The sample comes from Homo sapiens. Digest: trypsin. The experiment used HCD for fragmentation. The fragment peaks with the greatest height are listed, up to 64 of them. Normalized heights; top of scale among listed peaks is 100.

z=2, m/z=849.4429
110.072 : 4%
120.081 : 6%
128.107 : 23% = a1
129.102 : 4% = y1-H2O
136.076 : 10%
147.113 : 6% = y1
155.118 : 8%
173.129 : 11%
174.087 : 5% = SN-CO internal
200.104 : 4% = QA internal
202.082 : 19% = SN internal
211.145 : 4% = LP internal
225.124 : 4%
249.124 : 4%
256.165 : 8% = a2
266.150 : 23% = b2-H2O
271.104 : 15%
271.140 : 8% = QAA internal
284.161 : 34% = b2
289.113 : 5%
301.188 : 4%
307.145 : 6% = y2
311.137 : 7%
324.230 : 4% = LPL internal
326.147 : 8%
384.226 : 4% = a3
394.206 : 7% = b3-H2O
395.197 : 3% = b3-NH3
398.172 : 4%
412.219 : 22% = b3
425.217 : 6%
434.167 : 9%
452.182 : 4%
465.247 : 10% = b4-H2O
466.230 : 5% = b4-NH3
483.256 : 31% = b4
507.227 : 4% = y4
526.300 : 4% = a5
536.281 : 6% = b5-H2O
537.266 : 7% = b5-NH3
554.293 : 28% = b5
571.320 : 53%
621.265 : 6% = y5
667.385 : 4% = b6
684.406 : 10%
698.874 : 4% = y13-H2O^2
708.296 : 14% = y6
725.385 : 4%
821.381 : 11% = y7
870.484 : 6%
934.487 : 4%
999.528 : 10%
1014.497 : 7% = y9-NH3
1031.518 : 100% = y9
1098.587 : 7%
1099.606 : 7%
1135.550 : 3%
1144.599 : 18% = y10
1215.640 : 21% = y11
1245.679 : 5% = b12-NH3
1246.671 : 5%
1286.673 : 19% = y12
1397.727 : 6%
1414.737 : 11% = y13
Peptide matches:
* [+42.0106]-LQQAALPLLSNAEC[+57.0215]K | confident
PTMs: acetylation on the N-terminus and carbamidomethylation on C14; Calculated mass: 1696.8818 Da; Intensity explained: 69%; Neutral mass: 1696.871 Da; Residues whose order the peaks leave open: L1-Q2, P7-L8, A12-E13